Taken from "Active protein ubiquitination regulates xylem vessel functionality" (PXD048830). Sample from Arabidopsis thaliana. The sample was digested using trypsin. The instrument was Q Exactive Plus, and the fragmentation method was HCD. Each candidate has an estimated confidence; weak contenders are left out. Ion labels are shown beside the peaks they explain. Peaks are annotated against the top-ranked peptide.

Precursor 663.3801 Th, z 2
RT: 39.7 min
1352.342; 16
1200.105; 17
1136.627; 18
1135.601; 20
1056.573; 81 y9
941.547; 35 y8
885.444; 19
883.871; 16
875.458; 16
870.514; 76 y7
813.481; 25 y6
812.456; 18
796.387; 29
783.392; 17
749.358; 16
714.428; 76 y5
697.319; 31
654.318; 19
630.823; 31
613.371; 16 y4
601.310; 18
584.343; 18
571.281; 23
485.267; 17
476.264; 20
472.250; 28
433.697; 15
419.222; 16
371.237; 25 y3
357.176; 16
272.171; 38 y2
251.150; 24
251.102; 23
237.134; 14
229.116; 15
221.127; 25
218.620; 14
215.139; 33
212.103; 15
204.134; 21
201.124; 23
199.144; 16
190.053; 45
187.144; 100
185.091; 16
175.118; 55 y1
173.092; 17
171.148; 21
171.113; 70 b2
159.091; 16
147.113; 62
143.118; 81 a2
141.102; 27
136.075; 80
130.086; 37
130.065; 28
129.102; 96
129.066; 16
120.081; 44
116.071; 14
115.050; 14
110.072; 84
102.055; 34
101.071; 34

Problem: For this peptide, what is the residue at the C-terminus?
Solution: Arginine, i.e. R.

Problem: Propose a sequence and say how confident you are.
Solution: GLVDAGVTK[GG]VPR (0.99)

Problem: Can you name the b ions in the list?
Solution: b2.

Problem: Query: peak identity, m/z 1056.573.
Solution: mz=1056.573; ion=y9; description=the last 9 residues (DAGVTKVPR), charge 1+

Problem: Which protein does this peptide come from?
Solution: Probable 2-oxoacid dependent dioxygenase (GSL-OH, Q9SKK4), residues 23 to 34; number of other genes with the same peptide: 2.